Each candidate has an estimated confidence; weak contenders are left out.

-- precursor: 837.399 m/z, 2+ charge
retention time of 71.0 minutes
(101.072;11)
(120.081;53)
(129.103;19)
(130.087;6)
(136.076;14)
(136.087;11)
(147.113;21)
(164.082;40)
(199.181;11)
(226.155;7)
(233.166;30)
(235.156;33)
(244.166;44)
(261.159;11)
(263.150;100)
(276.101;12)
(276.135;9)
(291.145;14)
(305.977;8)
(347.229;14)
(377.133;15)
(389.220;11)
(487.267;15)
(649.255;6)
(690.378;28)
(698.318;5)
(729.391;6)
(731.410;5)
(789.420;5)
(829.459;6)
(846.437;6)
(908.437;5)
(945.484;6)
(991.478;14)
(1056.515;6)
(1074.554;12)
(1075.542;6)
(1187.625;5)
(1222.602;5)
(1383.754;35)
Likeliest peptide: FIQM(ox)FSDVAM(ox)EVPK
Probability correct: 0.90
Mods: oxidation on M4 and oxidation on M10; Theoretical neutral mass: 1672.7841 Da; Explained intensity: 37%; Protein match: Pyruvate, phosphate dikinase (ppdK, Q181Z4); Protein positions: 137-150; Protein's organism: Clostridioides difficile
Fragment matches:
101.072  Imm-Q
120.081  Imm-F
129.103  y1-H2O
130.087  y1-NH3
147.113  y1
226.155  y2-H2O
233.166  a2
244.166  y2
261.159  b2
389.220  b3
698.318  y12-H2O++
789.420  y7
991.478  y9
1074.554  y10-CH4SO

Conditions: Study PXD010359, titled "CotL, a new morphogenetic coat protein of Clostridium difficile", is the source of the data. The sample is from Clostridioides difficile 630. Sample details: strain: 630; material: spores; extract: total spore proteins, urea 8 M. Proteolytic enzyme: trypsin. The peptide ions were fragmented by HCD; the mass spectrometer was Q Exactive HF.